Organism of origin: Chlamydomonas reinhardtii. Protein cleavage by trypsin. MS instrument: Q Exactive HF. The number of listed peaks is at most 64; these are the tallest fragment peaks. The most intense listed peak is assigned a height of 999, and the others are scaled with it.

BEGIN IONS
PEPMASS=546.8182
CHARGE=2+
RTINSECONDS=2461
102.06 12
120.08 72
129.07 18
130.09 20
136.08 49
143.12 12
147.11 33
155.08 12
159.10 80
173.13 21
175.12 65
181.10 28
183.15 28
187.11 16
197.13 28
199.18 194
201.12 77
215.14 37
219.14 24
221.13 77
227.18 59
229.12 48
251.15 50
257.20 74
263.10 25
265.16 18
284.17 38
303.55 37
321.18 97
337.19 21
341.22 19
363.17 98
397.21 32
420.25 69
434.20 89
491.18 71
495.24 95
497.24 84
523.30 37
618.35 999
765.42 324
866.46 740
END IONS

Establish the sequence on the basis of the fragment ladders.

The precursor at m/z 546.8182 with charge 2+ has a neutral mass of 1091.622 Da.

y ions in order from the C-terminus, measured from water plus a proton (19.018):
y1 147.11: +128.09 = K
y3 321.18: +174.07 = a gap consistent with S + S
y4 420.25: +99.07 = V
y6 618.35: +198.10 = a mass that would fit P + T
y7 765.42: +147.07 = F
y8 866.46: +101.04 = T
Delta (MH+ - last y): 226.17 = a gap consistent with L/I + L/I

These steps get as far as [gap 226.17]TF[gap 198.10]V[gap 174.07]K, leaving the gaps open.

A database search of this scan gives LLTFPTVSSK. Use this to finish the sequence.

LL accounts for the 226.17 gap (calc. 226.168).
PT accounts for the 198.10 gap (calc. 198.100).
SS accounts for the 174.07 gap (calc. 174.064).
Total: 1091.623 Da calculated, 1091.622 Da from the precursor.

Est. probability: 99%
What each peak is:
Imm-F 120.08
y1-NH3 130.09
y1 147.11
internal-TV-CO 173.13
internal-VS 187.11
internal-LT-H2O 197.13
a2 199.18
internal-TV 201.12
internal-LT 215.14
b2 227.18
y3 321.18
y4 420.25
y6 618.35
y7 765.42
y8 866.46